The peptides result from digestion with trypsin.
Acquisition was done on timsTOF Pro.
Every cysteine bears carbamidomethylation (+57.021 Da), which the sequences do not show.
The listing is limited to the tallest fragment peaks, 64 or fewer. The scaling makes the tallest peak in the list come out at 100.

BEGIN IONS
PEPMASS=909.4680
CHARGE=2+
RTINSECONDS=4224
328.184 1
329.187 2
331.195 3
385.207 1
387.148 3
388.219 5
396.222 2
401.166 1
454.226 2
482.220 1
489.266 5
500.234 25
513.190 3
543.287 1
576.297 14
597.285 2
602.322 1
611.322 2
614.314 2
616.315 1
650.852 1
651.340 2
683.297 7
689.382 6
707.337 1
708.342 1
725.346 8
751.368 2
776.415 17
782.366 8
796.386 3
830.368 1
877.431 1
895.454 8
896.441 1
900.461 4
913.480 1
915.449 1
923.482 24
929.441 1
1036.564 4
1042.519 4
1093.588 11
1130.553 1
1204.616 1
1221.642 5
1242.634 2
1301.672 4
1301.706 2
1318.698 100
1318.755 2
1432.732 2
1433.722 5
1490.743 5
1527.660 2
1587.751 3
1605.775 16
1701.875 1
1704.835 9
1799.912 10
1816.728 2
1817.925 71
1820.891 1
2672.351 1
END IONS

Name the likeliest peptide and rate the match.
IVDGDPQGLFSLSTGPSK, 99%

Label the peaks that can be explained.
b3 (328.184) | y3 (331.195) | b4 (385.207) | internal VDGD (387.148) | y4 (388.219) | internal PQGL (396.222) | b5-H2O (482.220) | y5 (489.266) | b5 (500.234) | y6 (576.297) | b6 (597.285) | y12-H2O²⁺ (602.322) | y12²⁺ (611.322) | y13-H2O²⁺ (650.852) | y13-NH3²⁺ (651.340) | y7 (689.382) | b7-H2O (707.337) | b7 (725.346) | y8 (776.415) | b8 (782.366) | b9 (895.454) | precursor-H2O²⁺ (900.461) | y9 (923.482) | y10 (1036.564) | b10 (1042.519) | y11 (1093.588) | y12-NH3 (1204.616) | y12 (1221.642) | b12 (1242.634) | y13-NH3 (1301.672) | y13 (1318.698) | y14 (1433.722) | y15 (1490.743) | y16-H2O (1587.751) | y16 (1605.775) | y17 (1704.835) | precursor (1817.925)

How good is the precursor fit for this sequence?
The calculated m/z comes out at 909.4676, for an error of +0.4 ppm.

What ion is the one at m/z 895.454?
That peak, m/z 895.454, is b9: the first 9 residues (IVDGDPQGL), charge 1+.

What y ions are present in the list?
y3, y4, y5, y6, y7, y8, y9, y10, y11, y12, y13, y14, y15, y16 and y17.